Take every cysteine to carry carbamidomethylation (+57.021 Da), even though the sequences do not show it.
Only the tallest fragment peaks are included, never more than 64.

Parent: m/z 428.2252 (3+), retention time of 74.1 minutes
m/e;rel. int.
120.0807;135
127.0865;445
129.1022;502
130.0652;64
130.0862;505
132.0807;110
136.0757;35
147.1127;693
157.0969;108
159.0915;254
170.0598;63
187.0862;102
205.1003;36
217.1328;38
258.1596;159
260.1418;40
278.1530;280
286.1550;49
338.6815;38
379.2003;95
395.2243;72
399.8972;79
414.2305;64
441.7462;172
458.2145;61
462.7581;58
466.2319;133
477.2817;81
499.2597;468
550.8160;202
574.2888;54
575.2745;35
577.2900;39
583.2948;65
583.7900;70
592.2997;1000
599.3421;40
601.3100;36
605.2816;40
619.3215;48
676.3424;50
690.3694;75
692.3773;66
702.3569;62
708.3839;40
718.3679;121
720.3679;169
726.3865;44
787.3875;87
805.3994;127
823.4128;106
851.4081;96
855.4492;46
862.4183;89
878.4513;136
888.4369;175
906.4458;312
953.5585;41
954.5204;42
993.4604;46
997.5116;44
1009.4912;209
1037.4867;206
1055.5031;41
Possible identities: {"VWDRFLSTMK": "near certain"}
PTMs: none
Molecular formula: C59H91N15O15S
Error: -0.2 ppm
Explained intensity: 53%
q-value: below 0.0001
Measured neutral mass: 1281.654 Da
Peak identities: 120.0807: imm. F, 129.1022: y1-H2O, 130.0862: y1-NH3, 147.1127: y1, 159.0915: imm. W, 258.1596: a2, 260.1418: y2-H2O, 278.1530: y2, 286.1550: b2, 379.2003: y3, 441.7462: y7++, 458.2145: WDR internal, 466.2319: y4, 499.2597: y8++, 583.2948: y9-H2O++, 583.7900: y9-NH3++, 592.2997: y9++, 605.2816: WDRF internal, 726.3865: y6, 997.5116: y8

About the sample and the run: Digestion: trypsin. Instrument: Orbitrap Exploris 480; fragmentation: HCD.